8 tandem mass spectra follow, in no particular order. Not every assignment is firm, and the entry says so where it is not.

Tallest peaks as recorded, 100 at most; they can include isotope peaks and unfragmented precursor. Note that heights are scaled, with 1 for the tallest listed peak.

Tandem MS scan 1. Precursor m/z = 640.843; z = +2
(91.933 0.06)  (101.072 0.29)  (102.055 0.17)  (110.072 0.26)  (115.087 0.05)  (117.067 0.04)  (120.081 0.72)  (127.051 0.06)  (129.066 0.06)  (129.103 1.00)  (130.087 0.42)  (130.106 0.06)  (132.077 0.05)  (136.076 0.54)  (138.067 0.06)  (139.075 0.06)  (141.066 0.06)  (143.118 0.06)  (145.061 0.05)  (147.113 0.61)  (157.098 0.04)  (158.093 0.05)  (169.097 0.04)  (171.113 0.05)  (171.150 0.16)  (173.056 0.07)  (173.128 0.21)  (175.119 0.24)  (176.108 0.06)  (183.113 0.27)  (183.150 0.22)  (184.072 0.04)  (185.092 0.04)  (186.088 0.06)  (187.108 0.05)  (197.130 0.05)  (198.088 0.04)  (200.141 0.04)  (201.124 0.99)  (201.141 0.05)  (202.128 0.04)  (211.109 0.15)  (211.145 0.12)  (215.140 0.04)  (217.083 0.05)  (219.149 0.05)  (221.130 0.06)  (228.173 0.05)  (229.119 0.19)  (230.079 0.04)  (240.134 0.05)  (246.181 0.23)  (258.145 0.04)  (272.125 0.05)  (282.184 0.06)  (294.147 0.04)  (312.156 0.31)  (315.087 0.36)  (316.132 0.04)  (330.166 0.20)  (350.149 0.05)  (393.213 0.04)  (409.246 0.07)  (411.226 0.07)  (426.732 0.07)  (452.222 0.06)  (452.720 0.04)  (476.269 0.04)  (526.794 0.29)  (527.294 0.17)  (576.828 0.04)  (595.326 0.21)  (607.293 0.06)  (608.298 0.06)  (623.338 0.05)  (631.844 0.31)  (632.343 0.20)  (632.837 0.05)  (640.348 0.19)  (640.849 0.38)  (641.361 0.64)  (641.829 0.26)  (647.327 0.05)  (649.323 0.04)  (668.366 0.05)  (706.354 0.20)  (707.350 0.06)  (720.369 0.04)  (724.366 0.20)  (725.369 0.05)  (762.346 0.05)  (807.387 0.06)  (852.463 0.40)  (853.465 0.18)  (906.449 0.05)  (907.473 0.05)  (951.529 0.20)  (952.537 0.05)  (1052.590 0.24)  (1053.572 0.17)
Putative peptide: EVTVKEWYVK (very likely)
Modifications: none
Molecular formula: C61H93N13O17
Residues the ladder does not order: E1-V2
Peak annotations: 102.06: a1; 129.10: y1-H2O; 130.09: y1-NH3; 130.11: y1-H2O isotope; 136.08: Imm-Y; 147.11: y1; 201.12: a2; 202.13: a2 isotope; 211.11: b2-H2O; 228.17: y2-H2O; 229.12: b2; 240.13: int KE-H2O; 246.18: y2; 258.15: int KE; 312.16: b3-H2O; 316.13: int EW; 330.17: b3; 350.15: int WY; 409.25: y3; 411.23: b4-H2O; 426.73: y6^2+; 476.27: y7^2+; 526.79: y8^2+; 527.29: y8^2+ isotope; 595.33: y4; 607.29: int KEWY; 631.84: precursor-H2O^2+; 632.34: precursor-H2O^2+ isotope; 640.85: precursor^2+; 668.37: b6-H2O; 706.35: y5-H2O; 724.37: y5; 725.37: y5 isotope; 852.46: y6; 853.47: y6 isotope; 951.53: y7; 952.54: y7 isotope; 1052.59: y8

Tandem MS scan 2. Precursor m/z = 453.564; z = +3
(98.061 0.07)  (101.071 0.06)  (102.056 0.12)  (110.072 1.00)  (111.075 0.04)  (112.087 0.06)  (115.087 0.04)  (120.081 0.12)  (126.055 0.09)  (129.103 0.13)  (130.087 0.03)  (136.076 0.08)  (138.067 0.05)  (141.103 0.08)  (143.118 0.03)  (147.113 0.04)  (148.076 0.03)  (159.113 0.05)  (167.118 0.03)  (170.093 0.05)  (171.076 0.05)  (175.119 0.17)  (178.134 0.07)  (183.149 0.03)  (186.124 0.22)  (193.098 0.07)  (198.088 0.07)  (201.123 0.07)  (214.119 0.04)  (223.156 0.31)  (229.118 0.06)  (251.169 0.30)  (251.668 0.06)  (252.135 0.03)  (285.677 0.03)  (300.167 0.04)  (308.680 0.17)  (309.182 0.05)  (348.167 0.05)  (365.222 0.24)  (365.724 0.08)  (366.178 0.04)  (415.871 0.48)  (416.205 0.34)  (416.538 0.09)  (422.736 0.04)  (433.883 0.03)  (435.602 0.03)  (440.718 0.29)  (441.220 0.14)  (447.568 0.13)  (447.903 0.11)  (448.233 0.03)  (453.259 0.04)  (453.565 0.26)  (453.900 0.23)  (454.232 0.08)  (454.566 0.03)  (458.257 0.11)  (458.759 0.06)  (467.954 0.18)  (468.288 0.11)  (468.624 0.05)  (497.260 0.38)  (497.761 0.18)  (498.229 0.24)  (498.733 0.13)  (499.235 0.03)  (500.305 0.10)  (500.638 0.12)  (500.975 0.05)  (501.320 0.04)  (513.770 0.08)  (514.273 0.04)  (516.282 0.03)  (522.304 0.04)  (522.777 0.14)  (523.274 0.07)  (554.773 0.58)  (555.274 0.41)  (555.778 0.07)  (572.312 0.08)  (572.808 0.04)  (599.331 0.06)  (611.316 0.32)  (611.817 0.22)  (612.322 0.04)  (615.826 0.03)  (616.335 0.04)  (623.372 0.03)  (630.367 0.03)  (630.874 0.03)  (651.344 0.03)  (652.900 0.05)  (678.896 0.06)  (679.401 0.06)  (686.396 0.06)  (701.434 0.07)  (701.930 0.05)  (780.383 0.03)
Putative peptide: HIDGREESFRI (near certain)
Modifications: none
Molecular formula: C58H91N19O19
Residues the ladder does not order: G4-R5, S8-I11
Peak annotations: 102.06: Imm-E; 110.07: Imm-H; 111.08: Imm-H isotope; 112.09: Imm-R-NH3; 120.08: Imm-F; 223.16: a2; 348.17: b3-H2O; 366.18: b3; 453.57: precursor^3+; 453.90: precursor^3+ isotope; 454.23: precursor^3+ 2nd isotope; 454.57: precursor^3+ 3rd isotope; 497.26: y8^2+; 497.76: y8^2+ isotope; 522.30: y4; 554.77: y9^2+; 555.27: y9^2+ isotope; 555.78: y9^2+ 2nd isotope; 611.32: y10^2+; 611.82: y10^2+ isotope; 612.32: y10^2+ 2nd isotope; 651.34: y5; 780.38: y6

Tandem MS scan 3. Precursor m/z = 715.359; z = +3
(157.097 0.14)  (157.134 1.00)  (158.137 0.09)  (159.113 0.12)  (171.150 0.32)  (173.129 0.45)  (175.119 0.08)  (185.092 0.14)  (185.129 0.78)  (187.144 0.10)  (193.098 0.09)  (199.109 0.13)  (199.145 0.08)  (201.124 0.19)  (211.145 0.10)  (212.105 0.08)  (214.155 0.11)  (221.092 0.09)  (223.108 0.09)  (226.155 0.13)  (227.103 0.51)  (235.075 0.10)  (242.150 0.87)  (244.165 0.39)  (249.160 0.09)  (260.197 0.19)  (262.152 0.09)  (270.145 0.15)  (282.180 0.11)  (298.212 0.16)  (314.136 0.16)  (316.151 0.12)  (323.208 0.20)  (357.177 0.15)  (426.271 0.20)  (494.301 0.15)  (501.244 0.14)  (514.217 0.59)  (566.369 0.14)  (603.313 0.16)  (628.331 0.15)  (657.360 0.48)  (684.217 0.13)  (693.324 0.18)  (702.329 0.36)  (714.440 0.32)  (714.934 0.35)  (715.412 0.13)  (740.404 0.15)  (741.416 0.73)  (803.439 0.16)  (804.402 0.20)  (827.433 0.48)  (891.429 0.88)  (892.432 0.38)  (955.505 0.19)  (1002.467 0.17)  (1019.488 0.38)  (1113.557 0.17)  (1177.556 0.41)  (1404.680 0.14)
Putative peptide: AILQLDSPESAQSM(+15.99)YSFLK (near certain)
Modifications: oxidation on M14
Molecular formula: C95H150N22O32S
Residues the ladder does not order: A1-I2, L5-S7, P8-E9, S10-A11, S16-F17, L18-K19
Peak annotations: 157.10: int SP-CO; 157.13: a2; 158.14: a2 isotope; 185.09: int SP; 185.13: b2; 199.11: int PE-CO; 214.16: int LQ-CO; 227.10: int PE; 235.08: int SM(+15.99); 242.15: int LQ; 260.20: y2; 298.21: b3; 314.14: int SPE; 316.15: int LDS; 357.18: int QLD; 426.27: b4; 494.30: y4; 501.24: y8-H2O^2+; 657.36: y5; 693.32: y12-H2O^2+; 702.33: y12^2+; 741.42: b7; 804.40: y6; 827.43: y7-CH4SO; 891.43: y7; 892.43: y7 isotope; 1002.47: y8-NH3; 1019.49: y8; 1113.56: y10-CH4SO; 1177.56: y10

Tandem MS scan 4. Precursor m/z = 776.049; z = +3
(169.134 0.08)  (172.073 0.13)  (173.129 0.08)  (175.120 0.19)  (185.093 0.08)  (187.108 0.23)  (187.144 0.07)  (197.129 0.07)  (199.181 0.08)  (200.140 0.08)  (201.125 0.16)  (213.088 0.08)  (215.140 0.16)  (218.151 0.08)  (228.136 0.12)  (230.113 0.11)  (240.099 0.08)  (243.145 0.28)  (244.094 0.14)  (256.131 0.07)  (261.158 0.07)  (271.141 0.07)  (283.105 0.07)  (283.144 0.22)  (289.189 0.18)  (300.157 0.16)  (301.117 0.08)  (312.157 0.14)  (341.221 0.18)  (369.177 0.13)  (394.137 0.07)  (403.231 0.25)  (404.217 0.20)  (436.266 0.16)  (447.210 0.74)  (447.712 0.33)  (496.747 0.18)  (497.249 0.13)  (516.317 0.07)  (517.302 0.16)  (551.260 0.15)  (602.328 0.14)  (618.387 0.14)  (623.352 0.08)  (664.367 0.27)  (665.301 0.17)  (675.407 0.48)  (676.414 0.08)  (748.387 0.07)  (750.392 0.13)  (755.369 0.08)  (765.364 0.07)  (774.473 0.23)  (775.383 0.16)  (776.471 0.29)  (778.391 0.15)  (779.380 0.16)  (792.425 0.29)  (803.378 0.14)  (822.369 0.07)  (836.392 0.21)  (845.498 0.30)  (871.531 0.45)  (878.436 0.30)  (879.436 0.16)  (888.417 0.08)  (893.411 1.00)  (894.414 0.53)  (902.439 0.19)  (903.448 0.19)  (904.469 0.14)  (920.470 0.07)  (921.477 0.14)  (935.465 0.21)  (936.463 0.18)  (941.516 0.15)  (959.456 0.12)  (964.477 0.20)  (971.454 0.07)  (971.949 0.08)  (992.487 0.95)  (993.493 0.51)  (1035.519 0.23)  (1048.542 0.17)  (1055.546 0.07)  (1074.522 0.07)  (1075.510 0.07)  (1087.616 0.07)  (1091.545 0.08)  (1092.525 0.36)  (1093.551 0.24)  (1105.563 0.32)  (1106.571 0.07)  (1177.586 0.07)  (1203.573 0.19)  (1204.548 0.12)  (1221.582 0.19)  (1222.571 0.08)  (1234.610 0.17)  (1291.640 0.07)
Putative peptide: ENVDHIQGVMEDMQLRKQR (likely)
Peak annotations: 175.12: y1; 244.09: b2; 447.21: b8^2+; 447.71: b8^2+ isotope; 496.75: b9^2+; 497.25: b9^2+ isotope; 602.33: y9^2+; 836.39: b7; 893.41: b8; 894.41: b8 isotope; 992.49: b9; 993.49: b9 isotope

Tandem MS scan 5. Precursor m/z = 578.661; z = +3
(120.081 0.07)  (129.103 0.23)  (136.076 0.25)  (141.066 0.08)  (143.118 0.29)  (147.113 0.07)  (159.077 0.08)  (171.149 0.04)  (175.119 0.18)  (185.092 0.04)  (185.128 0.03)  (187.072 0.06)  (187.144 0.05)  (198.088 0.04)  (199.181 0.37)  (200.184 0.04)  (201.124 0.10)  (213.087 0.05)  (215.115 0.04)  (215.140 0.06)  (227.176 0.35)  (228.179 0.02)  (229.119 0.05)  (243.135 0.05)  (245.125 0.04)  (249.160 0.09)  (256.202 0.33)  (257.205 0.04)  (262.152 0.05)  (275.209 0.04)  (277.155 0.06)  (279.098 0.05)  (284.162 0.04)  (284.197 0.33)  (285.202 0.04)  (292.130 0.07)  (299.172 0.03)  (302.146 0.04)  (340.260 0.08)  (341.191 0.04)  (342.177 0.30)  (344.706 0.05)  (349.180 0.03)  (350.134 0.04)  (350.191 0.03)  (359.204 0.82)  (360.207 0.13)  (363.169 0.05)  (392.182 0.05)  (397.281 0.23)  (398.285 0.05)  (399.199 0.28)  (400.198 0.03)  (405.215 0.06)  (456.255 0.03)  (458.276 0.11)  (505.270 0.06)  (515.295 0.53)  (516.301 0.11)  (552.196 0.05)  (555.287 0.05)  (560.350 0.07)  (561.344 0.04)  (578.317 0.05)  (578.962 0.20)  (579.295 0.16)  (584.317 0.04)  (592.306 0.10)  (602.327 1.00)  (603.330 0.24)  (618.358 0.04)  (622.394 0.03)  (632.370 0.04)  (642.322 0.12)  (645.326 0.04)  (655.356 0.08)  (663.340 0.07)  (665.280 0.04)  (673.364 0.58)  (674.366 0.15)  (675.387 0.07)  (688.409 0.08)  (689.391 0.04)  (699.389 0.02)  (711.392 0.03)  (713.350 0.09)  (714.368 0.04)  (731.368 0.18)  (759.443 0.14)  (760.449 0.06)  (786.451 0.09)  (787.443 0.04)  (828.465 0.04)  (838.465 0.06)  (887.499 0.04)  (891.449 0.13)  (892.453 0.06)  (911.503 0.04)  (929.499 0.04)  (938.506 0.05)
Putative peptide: LLIYKASTLESGVPSR (near certain)
Modifications: none
Molecular formula: C78H132N20O24
Residues the ladder does not order: Y4-L9
Peak annotations: 136.08: Imm-Y; 141.07: int AS-H2O; 159.08: int AS; 175.12: y1; 185.09: int PS; 187.14: int TL-CO; 199.18: a2; 200.18: a2 isotope; 215.14: int TL; 227.18: b2; 228.18: b2 isotope; 243.14: int LE; 245.13: y2-NH3; 249.16: int IY-CO; 262.15: y2; 277.16: int IY; 284.16: int VPS; 340.26: b3; 341.19: y3-H2O; 342.18: y3-NH3; 359.20: y3; 360.21: y3 isotope; 458.28: y4; 515.30: y5; 516.30: y5 isotope; 584.32: y6-H2O; 602.33: y6; 603.33: y6 isotope; 731.37: y7

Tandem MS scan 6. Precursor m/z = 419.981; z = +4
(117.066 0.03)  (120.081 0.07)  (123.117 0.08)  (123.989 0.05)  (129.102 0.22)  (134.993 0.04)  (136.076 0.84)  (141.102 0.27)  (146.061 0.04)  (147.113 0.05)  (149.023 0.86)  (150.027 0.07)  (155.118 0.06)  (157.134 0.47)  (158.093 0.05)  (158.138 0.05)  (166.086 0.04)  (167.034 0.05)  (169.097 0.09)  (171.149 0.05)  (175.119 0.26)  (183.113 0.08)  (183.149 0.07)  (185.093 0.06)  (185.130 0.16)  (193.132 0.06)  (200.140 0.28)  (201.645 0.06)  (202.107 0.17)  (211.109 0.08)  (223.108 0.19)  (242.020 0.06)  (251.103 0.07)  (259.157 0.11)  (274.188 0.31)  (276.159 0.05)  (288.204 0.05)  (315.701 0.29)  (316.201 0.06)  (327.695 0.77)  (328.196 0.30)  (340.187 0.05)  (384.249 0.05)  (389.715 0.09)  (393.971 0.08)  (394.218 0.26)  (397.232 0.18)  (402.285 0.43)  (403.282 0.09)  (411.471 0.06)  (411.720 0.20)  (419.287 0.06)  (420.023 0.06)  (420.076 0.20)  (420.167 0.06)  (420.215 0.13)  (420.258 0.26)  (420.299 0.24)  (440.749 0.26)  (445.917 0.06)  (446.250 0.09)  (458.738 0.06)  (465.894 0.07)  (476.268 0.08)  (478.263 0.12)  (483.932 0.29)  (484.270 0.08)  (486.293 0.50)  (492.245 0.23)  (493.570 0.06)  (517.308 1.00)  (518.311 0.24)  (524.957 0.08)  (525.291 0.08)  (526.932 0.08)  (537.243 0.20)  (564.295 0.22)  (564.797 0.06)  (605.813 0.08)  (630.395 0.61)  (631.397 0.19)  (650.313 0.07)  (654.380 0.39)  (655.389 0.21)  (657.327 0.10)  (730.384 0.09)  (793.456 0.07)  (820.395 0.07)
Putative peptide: KLFQIYSKSPFYR (likely)
Peak annotations: 120.08: Imm-F; 136.08: Imm-Y; 158.09: y1-NH3; 175.12: y1; 259.16: b4^2+; 315.70: b5^2+; 316.20: b5^2+ isotope; 397.23: b6^2+; 440.75: b7^2+; 492.25: int QIYS; 517.31: b4; 518.31: b4 isotope; 630.40: b5; 631.40: b5 isotope; 793.46: b6

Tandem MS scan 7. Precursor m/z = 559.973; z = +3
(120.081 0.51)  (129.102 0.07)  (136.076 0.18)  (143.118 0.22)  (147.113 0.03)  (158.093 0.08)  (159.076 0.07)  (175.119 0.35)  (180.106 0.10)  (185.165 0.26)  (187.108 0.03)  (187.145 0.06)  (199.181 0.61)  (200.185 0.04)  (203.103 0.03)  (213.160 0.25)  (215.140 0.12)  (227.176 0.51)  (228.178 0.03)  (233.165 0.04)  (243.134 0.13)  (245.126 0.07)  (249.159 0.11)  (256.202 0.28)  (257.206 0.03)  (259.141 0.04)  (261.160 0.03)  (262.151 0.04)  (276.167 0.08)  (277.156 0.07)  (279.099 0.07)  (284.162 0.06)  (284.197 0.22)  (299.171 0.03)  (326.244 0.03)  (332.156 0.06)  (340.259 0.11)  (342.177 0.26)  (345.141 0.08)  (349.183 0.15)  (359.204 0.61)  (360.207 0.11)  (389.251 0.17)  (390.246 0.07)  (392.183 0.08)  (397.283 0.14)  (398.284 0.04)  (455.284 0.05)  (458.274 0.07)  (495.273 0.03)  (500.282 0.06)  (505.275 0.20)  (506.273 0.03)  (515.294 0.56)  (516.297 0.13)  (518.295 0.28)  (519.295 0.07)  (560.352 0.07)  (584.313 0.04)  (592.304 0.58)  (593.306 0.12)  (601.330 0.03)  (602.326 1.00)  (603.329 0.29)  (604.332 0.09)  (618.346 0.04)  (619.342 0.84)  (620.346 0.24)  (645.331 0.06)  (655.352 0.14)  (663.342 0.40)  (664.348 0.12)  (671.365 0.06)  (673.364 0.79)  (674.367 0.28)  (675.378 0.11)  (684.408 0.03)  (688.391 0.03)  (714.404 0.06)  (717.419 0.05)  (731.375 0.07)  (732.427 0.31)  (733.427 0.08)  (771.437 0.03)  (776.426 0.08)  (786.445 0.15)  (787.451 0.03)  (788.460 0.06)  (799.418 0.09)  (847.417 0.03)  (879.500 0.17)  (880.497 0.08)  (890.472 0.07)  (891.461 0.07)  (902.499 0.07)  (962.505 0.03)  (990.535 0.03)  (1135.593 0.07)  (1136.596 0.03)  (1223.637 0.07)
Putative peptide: VLLESEQFLTELTR (near certain)
Modifications: none
Molecular formula: C75H124N18O25
Residues the ladder does not order: V1-L2, S5-E6
Peak annotations: 120.08: Imm-F; 158.09: y1-NH3; 175.12: y1; 185.17: a2; 213.16: b2; 259.14: y2-NH3; 276.17: y2; 326.24: b3; 345.14: int SEQ; 389.25: y3; 455.28: b4; 495.27: y8-H2O^2+; 500.28: y4-H2O; 518.30: y4; 519.30: y4 isotope; 601.33: y5-H2O; 619.34: y5; 620.35: y5 isotope; 671.37: b6; 732.43: y6; 733.43: y6 isotope; 799.42: b7; 879.50: y7; 880.50: y7 isotope; 990.54: y8-NH3; 1223.64: y10

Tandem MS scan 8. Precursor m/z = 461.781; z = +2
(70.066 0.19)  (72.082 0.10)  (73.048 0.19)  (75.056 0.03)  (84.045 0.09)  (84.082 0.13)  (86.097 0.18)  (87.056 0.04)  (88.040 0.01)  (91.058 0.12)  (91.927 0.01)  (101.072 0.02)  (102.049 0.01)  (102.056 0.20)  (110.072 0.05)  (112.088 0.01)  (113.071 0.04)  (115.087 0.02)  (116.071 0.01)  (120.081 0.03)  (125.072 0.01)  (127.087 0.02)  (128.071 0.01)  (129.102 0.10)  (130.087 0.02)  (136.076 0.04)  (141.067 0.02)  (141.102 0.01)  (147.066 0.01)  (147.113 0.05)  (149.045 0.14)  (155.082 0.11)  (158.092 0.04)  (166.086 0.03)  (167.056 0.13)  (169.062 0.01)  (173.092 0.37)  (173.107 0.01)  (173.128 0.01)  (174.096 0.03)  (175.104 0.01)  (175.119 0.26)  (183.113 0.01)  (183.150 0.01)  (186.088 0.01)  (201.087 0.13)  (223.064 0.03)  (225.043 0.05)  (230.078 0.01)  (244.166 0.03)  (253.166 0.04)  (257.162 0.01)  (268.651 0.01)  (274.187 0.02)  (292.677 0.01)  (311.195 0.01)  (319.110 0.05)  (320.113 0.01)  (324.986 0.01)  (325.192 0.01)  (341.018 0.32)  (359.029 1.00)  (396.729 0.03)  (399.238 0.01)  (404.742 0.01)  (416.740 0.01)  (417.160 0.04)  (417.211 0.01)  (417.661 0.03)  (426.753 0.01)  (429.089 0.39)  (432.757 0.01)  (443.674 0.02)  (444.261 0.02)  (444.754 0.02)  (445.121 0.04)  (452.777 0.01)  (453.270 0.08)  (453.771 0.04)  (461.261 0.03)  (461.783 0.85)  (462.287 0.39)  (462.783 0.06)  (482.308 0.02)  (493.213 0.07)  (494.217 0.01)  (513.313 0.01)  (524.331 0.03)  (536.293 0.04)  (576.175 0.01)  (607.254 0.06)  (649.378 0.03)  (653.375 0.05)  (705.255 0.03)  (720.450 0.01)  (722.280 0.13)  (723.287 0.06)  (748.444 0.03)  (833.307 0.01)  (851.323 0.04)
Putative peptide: LREHLVR (near certain)
Modifications: none
Molecular formula: C40H71N15O10
Residues the ladder does not order: L1-R2
Peak annotations: 72.08: Imm-V; 84.05: Imm-E-H2O; 86.10: Imm-L/I; 102.06: Imm-E; 110.07: Imm-H; 112.09: Imm-R-NH3; 158.09: y1-NH3; 175.12: y1; 253.17: b2-NH3; 257.16: y2-NH3; 268.65: b4^2+; 274.19: y2; 325.19: b5^2+; 396.73: y6-NH3^2+; 399.24: b3; 452.78: precursor-H2O^2+; 453.27: precursor-NH3^2+; 453.77: precursor-NH3^2+ isotope; 461.78: precursor^2+; 462.29: precursor^2+ isotope; 524.33: y4; 536.29: b4; 649.38: b5; 653.38: y5; 720.45: a6; 748.44: b6

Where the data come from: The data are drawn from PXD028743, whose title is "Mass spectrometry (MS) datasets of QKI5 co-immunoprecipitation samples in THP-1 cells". The sample is from Homo sapiens. Nuclei isolated by subcellular fractionation, lysed in RIPA buffer, immunoprecipitated with anti-QKI5 or IgG plus protein A beads; eluates run on SDS-PAGE, bands excised, in-gel trypsin digestion, desalting; LC-MS/MS on Q Exactive. Enzyme used for proteolysis: trypsin. Mass spectrometer Q Exactive, fragmentation HCD.